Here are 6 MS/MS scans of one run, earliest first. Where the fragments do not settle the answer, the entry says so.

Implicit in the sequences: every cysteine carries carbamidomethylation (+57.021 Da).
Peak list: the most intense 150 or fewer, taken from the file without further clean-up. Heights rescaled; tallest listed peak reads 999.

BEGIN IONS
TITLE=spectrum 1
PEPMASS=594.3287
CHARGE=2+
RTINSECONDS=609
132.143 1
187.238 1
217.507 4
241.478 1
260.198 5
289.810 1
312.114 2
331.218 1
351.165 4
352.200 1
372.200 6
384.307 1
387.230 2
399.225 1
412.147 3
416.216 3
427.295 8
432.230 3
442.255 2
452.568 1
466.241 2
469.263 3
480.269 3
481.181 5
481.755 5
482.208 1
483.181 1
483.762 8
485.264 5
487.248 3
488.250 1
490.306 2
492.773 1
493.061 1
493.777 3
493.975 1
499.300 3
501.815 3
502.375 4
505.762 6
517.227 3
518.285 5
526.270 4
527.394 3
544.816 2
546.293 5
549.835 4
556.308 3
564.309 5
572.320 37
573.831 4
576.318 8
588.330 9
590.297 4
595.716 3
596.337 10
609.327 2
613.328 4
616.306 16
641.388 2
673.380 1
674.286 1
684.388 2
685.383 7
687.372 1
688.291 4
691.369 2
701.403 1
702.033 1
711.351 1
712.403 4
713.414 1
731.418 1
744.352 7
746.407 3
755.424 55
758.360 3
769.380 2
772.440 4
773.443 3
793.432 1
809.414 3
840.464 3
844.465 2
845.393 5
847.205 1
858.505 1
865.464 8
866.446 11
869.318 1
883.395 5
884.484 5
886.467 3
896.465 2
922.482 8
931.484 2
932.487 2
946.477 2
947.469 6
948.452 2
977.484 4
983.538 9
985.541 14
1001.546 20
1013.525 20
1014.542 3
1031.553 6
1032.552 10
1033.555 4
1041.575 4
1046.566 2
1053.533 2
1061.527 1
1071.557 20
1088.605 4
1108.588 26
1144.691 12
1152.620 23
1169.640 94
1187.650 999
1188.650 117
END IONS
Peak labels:
331.22  y2 +RR
701.40  y5 +EQL
772.44  y6 +A
1001.55  y8 +TQ
416.22  b4
487.25  b5 +A
744.35  b7 +EQ
1013.53  b9 +LR
684.39  y5-17
755.42  y6-17
983.54  y8-18
492.77  y8-17^2
1071.56  y9-17
985.54  a9
1187.65  prec
488.25  b5 M+1
773.44  y6 M+1
1188.65  prec M+1
ID: VSTQAEQLRR, uncertain

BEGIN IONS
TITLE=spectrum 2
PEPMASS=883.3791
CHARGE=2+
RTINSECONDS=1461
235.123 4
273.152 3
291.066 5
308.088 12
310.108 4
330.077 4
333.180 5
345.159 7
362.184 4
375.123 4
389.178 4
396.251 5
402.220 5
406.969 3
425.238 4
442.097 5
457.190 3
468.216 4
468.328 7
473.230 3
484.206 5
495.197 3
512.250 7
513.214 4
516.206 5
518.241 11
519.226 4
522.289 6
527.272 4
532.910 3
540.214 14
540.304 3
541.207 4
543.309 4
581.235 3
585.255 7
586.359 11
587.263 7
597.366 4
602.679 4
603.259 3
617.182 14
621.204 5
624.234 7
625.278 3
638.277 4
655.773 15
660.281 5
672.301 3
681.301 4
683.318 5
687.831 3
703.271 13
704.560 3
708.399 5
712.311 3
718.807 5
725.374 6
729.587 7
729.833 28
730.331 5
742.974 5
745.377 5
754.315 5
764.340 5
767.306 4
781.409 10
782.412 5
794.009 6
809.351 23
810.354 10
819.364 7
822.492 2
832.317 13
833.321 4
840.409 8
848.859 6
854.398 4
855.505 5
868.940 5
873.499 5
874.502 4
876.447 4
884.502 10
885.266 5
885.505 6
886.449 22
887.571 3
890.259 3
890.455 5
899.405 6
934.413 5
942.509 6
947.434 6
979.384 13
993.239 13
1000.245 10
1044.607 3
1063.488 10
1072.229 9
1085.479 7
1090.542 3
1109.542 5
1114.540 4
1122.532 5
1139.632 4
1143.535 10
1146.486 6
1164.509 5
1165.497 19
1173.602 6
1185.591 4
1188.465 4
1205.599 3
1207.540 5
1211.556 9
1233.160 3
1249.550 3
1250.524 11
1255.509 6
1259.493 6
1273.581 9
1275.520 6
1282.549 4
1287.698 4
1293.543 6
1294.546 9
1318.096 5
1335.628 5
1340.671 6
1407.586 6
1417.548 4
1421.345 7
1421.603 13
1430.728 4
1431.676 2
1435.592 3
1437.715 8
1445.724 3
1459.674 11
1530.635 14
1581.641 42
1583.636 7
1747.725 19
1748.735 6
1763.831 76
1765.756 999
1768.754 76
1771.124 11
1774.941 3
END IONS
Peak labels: no ion series assigned
ID: none found

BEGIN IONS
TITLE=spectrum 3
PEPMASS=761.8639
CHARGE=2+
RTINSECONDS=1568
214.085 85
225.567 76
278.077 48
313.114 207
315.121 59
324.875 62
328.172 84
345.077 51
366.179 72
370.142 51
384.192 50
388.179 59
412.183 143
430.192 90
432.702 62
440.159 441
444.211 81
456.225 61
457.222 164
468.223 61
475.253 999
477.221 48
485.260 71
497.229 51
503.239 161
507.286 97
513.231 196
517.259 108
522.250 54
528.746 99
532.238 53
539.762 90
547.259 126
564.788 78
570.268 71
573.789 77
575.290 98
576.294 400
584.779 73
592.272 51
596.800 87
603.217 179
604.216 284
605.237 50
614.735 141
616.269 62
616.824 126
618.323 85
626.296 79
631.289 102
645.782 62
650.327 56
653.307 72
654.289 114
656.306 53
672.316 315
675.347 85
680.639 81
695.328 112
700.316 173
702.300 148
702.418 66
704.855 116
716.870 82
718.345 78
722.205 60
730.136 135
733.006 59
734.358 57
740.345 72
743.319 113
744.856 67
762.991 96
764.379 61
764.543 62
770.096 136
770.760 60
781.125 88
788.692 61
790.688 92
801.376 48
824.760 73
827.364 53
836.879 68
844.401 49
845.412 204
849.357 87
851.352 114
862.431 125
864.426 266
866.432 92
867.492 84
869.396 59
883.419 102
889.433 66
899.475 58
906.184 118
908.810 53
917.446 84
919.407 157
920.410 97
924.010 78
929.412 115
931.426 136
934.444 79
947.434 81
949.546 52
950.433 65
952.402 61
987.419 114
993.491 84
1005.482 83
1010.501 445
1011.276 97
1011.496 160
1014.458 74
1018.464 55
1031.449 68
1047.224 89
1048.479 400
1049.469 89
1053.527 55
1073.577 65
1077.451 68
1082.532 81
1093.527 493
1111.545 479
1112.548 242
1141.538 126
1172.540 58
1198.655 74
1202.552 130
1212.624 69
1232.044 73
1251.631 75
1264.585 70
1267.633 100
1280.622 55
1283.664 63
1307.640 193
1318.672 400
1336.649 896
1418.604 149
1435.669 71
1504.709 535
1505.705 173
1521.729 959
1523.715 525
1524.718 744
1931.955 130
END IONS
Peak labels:
475.25  y5
576.29  y6 +T
1010.50  y9 +FTW
1093.53  y10 +T[Dehydrated]
547.26  y10^2
596.80  y11^2 +V
1336.65  y13 +SG
430.19  b5
513.23  b6 +T[Dehydrated]
947.43  b9 +FTW
1048.48  b10 +T
845.41  y8-18
497.23  y9-17^2
695.33  y14-18^2
313.11  b4-18
412.18  b5-18
743.32  b8-18
929.41  b9-18
1011.50  y9 M+1
ID: DASGVT[Dehydrated]FTWTPSSGK, outside chance; or DAS[Dehydrated]GVTFTWTPSSGK, outside chance; or D[Dehydrated]ASGVTFTWTPSSGK, outside chance; or DASGVTFT[Dehydrated]WTPSSGK, outside chance
Positional isomers that this scan does not fully resolve.
Organism: Homo sapiens

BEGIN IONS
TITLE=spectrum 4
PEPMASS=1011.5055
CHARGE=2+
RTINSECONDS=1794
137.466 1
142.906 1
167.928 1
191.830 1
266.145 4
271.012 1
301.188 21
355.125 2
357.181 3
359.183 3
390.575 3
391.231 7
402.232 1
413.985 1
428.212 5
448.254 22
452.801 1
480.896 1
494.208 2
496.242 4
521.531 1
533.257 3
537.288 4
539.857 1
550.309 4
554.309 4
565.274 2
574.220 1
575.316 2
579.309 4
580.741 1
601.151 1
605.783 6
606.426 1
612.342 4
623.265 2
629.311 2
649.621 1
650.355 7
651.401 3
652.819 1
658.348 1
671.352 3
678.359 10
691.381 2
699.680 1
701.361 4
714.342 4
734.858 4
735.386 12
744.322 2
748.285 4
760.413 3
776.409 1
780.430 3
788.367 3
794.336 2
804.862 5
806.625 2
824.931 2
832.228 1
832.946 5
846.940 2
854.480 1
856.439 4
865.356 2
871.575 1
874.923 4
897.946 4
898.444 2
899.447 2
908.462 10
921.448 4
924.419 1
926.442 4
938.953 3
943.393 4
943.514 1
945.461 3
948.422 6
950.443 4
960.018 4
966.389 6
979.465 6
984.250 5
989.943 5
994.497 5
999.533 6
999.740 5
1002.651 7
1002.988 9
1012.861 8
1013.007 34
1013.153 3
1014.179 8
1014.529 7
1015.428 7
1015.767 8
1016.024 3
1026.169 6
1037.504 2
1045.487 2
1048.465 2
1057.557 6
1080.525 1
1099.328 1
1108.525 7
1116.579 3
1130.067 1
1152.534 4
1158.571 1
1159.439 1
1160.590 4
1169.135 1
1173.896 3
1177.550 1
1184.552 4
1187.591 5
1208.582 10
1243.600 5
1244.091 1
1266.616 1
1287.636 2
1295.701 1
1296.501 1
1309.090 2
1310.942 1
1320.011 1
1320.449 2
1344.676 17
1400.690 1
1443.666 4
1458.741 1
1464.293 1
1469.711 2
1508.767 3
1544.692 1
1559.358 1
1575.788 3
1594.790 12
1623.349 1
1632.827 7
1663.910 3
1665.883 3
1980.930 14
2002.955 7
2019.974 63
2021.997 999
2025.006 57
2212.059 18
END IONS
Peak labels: no ion series assigned
ID: no reliable match

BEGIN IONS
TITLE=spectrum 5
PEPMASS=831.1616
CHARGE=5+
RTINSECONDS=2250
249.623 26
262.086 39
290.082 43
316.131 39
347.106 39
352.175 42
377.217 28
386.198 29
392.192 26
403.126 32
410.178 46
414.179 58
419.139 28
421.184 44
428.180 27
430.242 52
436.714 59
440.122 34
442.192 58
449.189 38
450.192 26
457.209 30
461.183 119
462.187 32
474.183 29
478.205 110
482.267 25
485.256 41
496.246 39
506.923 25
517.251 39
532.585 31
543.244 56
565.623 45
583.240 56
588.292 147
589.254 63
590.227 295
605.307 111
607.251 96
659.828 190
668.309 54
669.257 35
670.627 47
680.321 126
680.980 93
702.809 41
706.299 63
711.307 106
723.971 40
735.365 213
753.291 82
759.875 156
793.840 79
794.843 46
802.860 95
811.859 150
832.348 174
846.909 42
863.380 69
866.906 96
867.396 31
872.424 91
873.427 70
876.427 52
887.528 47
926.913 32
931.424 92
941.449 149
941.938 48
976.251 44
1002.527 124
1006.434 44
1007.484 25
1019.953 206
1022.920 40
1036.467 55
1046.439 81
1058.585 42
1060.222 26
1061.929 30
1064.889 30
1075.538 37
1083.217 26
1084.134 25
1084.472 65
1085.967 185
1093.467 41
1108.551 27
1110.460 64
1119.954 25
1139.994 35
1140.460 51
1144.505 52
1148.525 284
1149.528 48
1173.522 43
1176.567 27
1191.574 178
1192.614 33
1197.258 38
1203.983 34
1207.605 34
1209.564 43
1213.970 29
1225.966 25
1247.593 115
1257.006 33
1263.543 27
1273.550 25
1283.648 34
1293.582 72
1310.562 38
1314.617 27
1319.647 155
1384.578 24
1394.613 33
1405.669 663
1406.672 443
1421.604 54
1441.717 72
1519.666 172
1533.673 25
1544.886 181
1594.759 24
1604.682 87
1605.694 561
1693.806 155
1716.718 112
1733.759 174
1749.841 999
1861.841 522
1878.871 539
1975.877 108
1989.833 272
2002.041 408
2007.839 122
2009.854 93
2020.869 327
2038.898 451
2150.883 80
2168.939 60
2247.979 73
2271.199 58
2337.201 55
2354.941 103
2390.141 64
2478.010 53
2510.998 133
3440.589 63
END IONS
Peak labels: no ion series assigned
ID: not identified

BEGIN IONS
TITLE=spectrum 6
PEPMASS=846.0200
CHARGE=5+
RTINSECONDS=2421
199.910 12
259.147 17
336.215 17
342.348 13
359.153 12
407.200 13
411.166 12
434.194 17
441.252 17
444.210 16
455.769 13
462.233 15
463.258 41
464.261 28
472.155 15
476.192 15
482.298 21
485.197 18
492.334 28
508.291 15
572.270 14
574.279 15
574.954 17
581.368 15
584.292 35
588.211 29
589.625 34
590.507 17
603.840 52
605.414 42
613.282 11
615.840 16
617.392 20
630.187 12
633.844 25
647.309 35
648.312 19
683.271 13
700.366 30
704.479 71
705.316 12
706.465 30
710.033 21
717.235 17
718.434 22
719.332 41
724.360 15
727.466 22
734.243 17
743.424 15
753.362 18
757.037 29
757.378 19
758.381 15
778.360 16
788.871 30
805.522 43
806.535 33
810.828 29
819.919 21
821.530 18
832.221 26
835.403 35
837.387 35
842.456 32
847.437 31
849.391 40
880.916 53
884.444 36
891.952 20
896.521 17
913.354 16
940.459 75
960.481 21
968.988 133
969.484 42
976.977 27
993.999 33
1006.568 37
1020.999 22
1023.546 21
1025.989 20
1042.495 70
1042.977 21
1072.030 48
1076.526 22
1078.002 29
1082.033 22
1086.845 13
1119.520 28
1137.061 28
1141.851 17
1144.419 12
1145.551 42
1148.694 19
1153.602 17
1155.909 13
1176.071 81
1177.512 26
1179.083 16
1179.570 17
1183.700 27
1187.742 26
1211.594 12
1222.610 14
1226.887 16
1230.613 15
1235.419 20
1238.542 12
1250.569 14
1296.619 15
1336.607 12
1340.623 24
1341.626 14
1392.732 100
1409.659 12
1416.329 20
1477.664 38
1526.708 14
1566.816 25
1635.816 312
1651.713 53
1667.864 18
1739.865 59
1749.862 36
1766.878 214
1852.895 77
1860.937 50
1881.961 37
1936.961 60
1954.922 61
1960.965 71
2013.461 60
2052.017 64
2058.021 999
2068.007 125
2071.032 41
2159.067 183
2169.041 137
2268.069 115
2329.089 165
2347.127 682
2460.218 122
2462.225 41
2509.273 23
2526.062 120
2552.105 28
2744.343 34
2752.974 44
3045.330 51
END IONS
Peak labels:
462.23  y3 +WEK
719.33  y5 +EQ
1477.66  y11
788.87  y12^2 +V
880.92  y14^2 +IA
1960.97  y16 +TV
2058.02  y17 +P
2159.07  y18 +T
1145.55  y19^2 +M
2347.13  y20 +G
2460.22  y21 +I
1230.61  y21^2
492.33  b4
605.41  b5 +I
704.48  b6 +V
805.52  b7 +T
603.84  b11^2
1392.73  b13 +GE
1635.82  b15 +QN[Deamidated]
1766.88  b16 +M
589.63  b16^3
1936.96  b18 +IG
968.99  b18^2
2068.01  b19 +M
2169.04  b20 +T
1021.00  y17-17^2
1137.06  y19-17^2
2329.09  y20-18
960.48  b18-17^2
1025.99  b19-17^2
1076.53  b20-17^2
482.30  int PTVIA
581.37  int PTVIAV
588.21  int PSGCGE
969.48  b18^2 M+1
ID: LKHLIVTPSGCGEQN[Deamidated]MIGMTPTVIAVHYLDETEQWEK, favoured; or LKHLIVTPSGCGEQ[Deamidated]NMIGMTPTVIAVHYLDETEQWEK, outside chance
Positional isomers that this scan does not fully resolve.
Organism: Homo sapiens

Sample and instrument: The biological source of the sample is Homo sapiens. The study asks which factors drive structural valve deterioration of bioprosthetic heart valves fixed with ethylene glycol diglycidyl ether (EGDE) instead of glutaraldehyde. Proteomes of EGDE-treated bioprosthetic valves explanted because of structural valve deterioration were compared with native aortic valves excised for calcific aortic valve disease. The digesting enzyme was trypsin. The data come from maXis.